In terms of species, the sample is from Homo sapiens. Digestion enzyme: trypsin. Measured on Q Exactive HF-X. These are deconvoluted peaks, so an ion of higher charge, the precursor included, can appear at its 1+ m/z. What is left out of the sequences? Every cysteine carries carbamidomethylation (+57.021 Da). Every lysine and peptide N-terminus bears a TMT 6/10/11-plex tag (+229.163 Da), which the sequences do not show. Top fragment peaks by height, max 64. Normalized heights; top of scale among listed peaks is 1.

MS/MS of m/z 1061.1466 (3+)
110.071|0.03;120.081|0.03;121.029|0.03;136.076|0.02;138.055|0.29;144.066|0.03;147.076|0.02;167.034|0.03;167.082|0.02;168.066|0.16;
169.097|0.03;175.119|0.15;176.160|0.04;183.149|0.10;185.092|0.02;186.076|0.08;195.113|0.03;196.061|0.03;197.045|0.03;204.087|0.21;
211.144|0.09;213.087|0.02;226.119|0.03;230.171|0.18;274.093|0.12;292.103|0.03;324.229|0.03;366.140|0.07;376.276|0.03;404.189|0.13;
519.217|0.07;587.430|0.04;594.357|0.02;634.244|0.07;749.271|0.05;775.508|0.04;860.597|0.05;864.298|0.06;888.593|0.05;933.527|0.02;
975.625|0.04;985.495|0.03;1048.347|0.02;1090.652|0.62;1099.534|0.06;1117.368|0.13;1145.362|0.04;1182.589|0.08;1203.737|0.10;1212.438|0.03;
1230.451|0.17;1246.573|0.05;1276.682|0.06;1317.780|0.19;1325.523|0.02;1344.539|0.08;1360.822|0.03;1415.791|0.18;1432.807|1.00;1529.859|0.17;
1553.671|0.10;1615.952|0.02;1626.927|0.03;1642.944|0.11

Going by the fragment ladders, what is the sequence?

Precursor (3+) at m/z 1061.1466: neutral mass 3180.418 Da.

The y ions, taken from the C-terminus, build up from water plus a proton (19.018):
y1 175.119: +156.101 = R
y3 404.189: +229.070 = a gap (could be D + N, in either order)
y4 519.217: +115.028 = D
y5 634.244: +115.027 = D
y6 749.271: +115.027 = D
y7 864.298: +115.027 = D
From the last y ion to the whole peptide (MH+): 2317.13 = an unread stretch

With a proton (1.007) as the starting point, the b ladder from the N-terminus reads:
b1 587.430: +586.423 = K(+229.16) with the terminal +229.16
b3 775.508: +188.078 = a gap (could be G + M, or S + T, in either order)
b4 888.593: +113.085 = L/I
b5 975.625: +87.032 = S
b6 1090.652: +115.027 = D
b7 1203.737: +113.085 = L/I
b8 1317.780: +114.043 = N
b9 1432.807: +115.027 = D
b10 1529.859: +97.052 = P
b11 1642.944: +113.085 = L/I

Across the two ladders, b 1642.944 to the complement of y 864.298: 675.19 = an unread stretch

These singly charged ions give only part of the sequence: K[gap 188.078]LSDLNDPL[gap 675.19]DDDD[gap 229.070]R. L is written for L/I.

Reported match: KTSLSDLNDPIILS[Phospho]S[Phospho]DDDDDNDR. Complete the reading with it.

Gap 188.078 -> TS (188.080)
Gap 675.19 -> ILS[Phospho]S[Phospho]D (675.192)
Gap 229.070 -> ND (229.070)
Peptide mass: 3180.415 Da (calculated).

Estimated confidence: 0.99
Labelled peaks: 1432.807: b9; 1090.652: b6; 1317.780: b8; 1415.791: b9-NH3; 230.171: whole tag; 1529.859: b10; 175.119: y1; 404.189: y3; 1642.944: b11; 1203.737: b7; 183.149: PI-CO internal; 211.144: PI internal; 634.244: y5; 519.217: y4; 864.298: y7; 860.597: a4; 888.593: b4; 749.271: y6; 975.625: b5; 775.508: b3; 587.430: b1; 324.229: PII internal; 1048.347: y9-H3PO4; 213.087: DP internal; 185.092: DP-CO internal